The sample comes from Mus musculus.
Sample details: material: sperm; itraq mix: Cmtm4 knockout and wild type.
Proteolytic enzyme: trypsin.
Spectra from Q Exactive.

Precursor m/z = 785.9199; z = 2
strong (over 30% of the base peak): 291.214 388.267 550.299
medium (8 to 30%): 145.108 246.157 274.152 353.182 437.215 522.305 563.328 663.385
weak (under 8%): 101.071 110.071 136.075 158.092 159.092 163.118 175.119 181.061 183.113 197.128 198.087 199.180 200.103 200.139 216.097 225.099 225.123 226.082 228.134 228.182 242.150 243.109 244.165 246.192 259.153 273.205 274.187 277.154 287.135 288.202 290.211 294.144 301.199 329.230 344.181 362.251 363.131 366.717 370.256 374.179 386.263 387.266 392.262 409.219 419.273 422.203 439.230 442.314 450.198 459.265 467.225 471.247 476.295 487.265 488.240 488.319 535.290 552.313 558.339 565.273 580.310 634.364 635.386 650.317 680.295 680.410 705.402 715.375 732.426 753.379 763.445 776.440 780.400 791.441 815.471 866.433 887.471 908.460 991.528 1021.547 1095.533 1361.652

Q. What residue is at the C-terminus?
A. Lysine (K).

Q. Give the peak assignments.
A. 101.071 = imm. Q; 136.075 = imm. Y; 145.108 = whole tag; 242.150 = LQ internal; 246.157 = a1; 273.205 = y1-H2O; 274.152 = b1; 274.187 = y1-NH3; 277.154 = YL internal; 291.214 = y1; 370.256 = y2-H2O; 388.267 = y2; 409.219 = a2; 437.215 = b2; 522.305 = a3; 550.299 = b3; 635.386 = a4; 663.385 = b4; 763.445 = a5; 780.400 = y5; 791.441 = b5; 908.460 = y6; 1021.547 = y7

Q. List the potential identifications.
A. (+144.10)-EYLLQYNDPK(+144.10)
Posterior probability: 99%

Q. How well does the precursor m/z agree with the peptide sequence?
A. Theoretical m/z = 785.9214, thus error = -1.9 ppm.

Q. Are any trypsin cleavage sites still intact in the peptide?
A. Count: 0.